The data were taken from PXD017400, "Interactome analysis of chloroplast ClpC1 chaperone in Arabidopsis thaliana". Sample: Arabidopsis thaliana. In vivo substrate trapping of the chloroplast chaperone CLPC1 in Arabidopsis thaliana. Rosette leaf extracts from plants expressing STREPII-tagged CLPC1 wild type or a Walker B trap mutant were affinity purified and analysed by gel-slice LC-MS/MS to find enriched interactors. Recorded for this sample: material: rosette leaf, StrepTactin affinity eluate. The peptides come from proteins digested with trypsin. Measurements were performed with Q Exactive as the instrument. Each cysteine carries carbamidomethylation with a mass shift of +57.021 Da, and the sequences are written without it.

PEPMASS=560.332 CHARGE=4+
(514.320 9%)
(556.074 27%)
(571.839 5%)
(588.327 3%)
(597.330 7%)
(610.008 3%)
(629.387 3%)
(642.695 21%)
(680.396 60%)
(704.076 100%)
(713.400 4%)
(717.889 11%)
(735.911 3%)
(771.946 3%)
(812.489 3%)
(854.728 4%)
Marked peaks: y19+++ at 704.076 | y18+++ at 680.396 | precursor-NH3++++ at 556.074 | y17+++ at 642.695 | y9++ at 514.320 | b11-H2O++ at 597.330 | y10++ at 571.839 | y6-NH3 at 713.400 | y13++ at 735.911 | y7-NH3 at 812.489 | y5 at 629.387
Possible peptides:
1. KAIVERASQLDVVVTNRLAR - 90%
Chemical formula: C96H172N32O29
Calculated mass: 2237.2968 Da
Cleavages seen: 7 of 19
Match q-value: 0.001
Protein's organism: Arabidopsis thaliana
Observed mass: 2237.299 Da